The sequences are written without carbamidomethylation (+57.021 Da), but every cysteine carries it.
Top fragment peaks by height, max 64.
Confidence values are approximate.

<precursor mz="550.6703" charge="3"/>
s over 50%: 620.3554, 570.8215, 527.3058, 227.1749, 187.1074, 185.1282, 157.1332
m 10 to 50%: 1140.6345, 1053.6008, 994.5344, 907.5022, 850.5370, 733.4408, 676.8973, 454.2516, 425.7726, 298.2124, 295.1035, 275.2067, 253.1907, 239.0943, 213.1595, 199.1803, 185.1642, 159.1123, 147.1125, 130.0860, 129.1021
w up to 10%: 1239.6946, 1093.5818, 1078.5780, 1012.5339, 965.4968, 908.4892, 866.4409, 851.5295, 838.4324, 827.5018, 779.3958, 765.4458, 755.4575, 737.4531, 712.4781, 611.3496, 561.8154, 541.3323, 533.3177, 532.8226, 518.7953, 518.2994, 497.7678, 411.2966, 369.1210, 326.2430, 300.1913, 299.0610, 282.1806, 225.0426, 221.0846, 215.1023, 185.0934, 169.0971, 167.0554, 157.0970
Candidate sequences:
#1 ALILVSPEDRPALKK (high)
Mods: none; Elemental formula: C75H132N20O21; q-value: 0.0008; Precursor neutral mass: 1648.989 Da; Order taken from the database: A1-L2, P7-E8, R10-L13
Peak identities:
- 147.1125: y1 +K
- 275.2067: y2 +K
- 712.4781: y6
- 827.5018: y7 +D
- 1053.6008: y9 +PE
- 527.3058: y9++
- 1140.6345: y10 +S
- 570.8215: y10++
- 1239.6946: y11 +V
- 620.3554: y11++
- 676.8973: y12++ +L
- 733.4408: y13++ +I
- 185.1282: b2 +AL
- 298.2124: b3 +I
- 411.2966: b4 +L
- 129.1021: y1-H2O
- 130.0860: y1-NH3
- 518.2994: y9-H2O++
- 518.7953: y9-NH3++
- 561.8154: y10-H2O++
- 611.3496: y11-H2O++
- 157.1332: a2
- 157.0970: internal SP-CO
- 159.1123: internal VS-CO
- 169.0971: internal PA
- 185.0934: internal SP
- 185.1642: internal LV-CO
- 187.1074: internal VS
- 199.1803: internal LI-CO
- 213.1595: internal LV
- 227.1749: internal LI
- 282.1806: internal PAL
- 300.1913: internal LVS
- 326.2430: internal ILV

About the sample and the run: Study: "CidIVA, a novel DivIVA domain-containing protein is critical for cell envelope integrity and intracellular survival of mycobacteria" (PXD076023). Experimental condition: organism: Mycobacterium smegmatis; material: cell lysate immunoprecipitate; treatment: anti-FLAG pull-down; time: 12 h growth. Enzyme used for proteolysis: trypsin. The spectra come from orbitrap, and fragmentation was by HCD.